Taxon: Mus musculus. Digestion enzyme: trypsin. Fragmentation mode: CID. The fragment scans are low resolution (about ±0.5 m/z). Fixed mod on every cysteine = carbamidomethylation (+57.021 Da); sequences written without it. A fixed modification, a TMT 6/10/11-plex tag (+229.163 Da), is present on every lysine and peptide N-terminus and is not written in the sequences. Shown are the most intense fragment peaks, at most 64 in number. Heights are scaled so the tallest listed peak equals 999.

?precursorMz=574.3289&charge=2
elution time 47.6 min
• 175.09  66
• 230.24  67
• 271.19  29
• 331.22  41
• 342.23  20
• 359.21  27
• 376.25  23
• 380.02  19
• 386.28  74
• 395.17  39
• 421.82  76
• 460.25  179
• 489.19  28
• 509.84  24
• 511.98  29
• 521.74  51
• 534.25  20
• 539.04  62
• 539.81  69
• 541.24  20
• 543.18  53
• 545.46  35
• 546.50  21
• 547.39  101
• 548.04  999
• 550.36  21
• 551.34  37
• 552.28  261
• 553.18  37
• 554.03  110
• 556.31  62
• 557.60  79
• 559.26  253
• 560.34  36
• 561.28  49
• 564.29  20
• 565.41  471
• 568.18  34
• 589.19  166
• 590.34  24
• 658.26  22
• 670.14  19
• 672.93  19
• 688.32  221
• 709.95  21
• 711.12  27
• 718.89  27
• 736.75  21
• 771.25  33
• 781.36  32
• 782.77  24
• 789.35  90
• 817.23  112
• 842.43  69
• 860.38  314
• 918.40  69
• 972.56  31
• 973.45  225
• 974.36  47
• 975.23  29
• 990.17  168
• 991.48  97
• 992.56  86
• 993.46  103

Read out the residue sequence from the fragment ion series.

The precursor has m/z 574.3289 and charge 2+, which gives a neutral mass of 1146.643 Da.

Reading the y ions from the C-terminus, with water plus a proton (19.018) as the start:
y1 175.09: +156.07 = R
y3 359.21: +184.12 = a gap that could be A + L/I, or P + S
y5 559.26: +200.05 = a gap that could be A + E, or L/I + S, or T + V
y7 817.23: +257.97 = a mass that would fit E + E
From the final y ion to the whole peptide (MH+): 330.42 = T with the terminal +229.16

b ions in order from the N-terminus, measured from a proton (1.007):
b1 331.22: +330.21 = T with the terminal +229.16
b3 589.19: +257.97 = a mass that would fit E + E
b5 789.35: +200.16 = a gap that could be A + E, or L/I + S, or T + V
b6 860.38: +71.03 = A
b7 973.45: +113.07 = L/I
From: last b ion; to: whole peptide (MH+ - H2O); difference: 156.19 = R

That gives T[257.97][200.16]ALR; these steps do not settle the rest. L = Leu or Ile.

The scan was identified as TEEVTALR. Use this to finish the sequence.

257.97 Da is EE, whose residues add up to 258.085.
200.16 Da is VT, whose residues add up to 200.116.
Whole peptide: calculated 1146.645 Da, measured 1146.643.

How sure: 99%
Peak annotations:
y1+: 175.09
y3+: 359.21
y5+: 559.26
y7+: 817.23
b1+: 331.22
b3+: 589.19
b5+: 789.35
b6+: 860.38
b7+: 973.45
y3-NH3+: 342.23
y5-H2O+: 541.24
b5-H2O+: 771.25
b6-H2O+: 842.43
a3+: 561.28
y4+ or b2+: 460.25
y6+ or b4+: 688.32
precursor-H2O++: 565.41
y5+ isotope: 560.34
b3+ isotope: 590.34
b7+ isotope: 974.36